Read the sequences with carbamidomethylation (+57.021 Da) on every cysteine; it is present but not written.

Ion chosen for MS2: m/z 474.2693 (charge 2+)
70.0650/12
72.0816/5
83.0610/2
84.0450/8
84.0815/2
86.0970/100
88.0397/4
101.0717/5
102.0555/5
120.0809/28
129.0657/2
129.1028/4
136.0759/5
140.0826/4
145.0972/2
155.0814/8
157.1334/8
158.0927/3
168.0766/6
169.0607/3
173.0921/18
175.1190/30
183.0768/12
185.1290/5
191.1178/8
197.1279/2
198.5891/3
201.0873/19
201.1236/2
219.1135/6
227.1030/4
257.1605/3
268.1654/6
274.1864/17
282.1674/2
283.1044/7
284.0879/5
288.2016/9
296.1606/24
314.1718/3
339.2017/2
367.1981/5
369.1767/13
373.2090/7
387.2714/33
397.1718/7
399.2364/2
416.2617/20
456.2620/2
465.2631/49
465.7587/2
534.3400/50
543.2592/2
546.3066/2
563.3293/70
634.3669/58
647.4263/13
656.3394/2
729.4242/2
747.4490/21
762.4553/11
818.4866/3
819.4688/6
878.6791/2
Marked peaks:
175.1190 y1
288.2016 y2
416.2617 y3
563.3293 y4
282.1674 y4^2
634.3669 y5
747.4490 y6
818.4866 y7
201.0873 b2
314.1718 b3
158.0927 y1-NH3
399.2364 y3-NH3
546.3066 y4-NH3
183.0768 b2-H2O
296.1606 b3-H2O
367.1981 b4-H2O
102.0555 a1
173.0921 a2
465.2631 parent-H2O^2
465.7587 parent-NH3^2
157.1334 internal AL-CO
185.1290 internal AL
191.1178 internal AF-CO
219.1135 internal AF
84.0450 imm. E-H2O
86.0970 imm. L/I
101.0717 imm. Q
120.0809 imm. F
Possible peptides:
* EALAFQLR (99%)
Molecular formula: C43H70N12O12; Precursor mass error: +0.5 ppm; Matched intensity: 67%; Backbone bonds with an ion: 7 of 7; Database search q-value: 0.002; Source protein: Uncharacterized protein (SMACR_08908, A0A8S8ZEU6); Observed mass: 946.524 Da; Order not fixed by the main ion series: none
Likely interfering peptide: QGDLFIVR, 2+, precursor 474.27. Ions: y2 274.1864, y3 387.2714, y4 534.3400, y5 647.4263, y6 762.4553, y7 819.4688

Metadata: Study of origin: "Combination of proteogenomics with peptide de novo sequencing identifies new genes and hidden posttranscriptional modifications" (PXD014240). Species: Sordaria macrospora. Experimental condition: strain: R19027 (wild type); genotype: wild type; genome: PRJNA391581; material: mycelium; time: 7 days; medium: BMM liquid medium; method: trypsin digestion, pH 8. enzyme=trypsin.